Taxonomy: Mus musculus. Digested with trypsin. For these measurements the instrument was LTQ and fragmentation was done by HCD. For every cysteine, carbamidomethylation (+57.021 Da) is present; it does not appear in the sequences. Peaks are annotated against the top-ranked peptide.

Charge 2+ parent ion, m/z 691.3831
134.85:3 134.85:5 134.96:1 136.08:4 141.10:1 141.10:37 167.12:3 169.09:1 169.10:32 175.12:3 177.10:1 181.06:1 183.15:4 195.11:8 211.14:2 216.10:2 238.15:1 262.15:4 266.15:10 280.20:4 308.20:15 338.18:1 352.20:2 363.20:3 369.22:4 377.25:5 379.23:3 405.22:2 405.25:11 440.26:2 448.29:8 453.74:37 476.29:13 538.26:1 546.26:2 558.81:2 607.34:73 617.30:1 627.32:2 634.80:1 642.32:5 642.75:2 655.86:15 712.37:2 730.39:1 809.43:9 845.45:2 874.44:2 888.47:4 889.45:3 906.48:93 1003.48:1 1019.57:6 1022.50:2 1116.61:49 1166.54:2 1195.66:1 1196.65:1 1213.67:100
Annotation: 175.12: y1; 369.22: y3; 440.26: y4; 712.37: y7; 809.43: y8; 405.22: y8^2+; 906.48: y9; 453.74: y9^2+; 1019.57: y10; 1116.61: y11; 558.81: y11^2+; 1213.67: y12; 607.34: y12^2+; 655.86: y13^2+; 169.10: b2; 266.15: b3; 363.20: b4; 476.29: b5; 352.20: y3-NH3; 888.47: y9-H2O; 889.45: y9-NH3; 1195.66: y12-H2O; 1196.65: y12-NH3; 141.10: a2; 238.15: a3; 448.29: a5; 167.12: internal-PP-CO; 183.15: internal-PI-CO; 195.11: internal-PP; 211.14: internal-PI; 216.10: internal-SQ; 308.20: internal-PPI; 405.25: internal-PPPI; 538.26: internal-PPGSQA
ID: APPPIPPGSQAPPR
Probability: 0.99
Mods: none | Elemental formula: C63H100N18O17 | Theoretical neutral mass: 1380.7514 Da | Intensity explained: 91% | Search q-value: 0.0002 | Source protein: Disks large-associated protein 3 (Dlgap3, Q6PFD5) | Protein positions: 538-551 | Protein's organism: Mus musculus | Residues whose order the peaks leave open: G8-Q10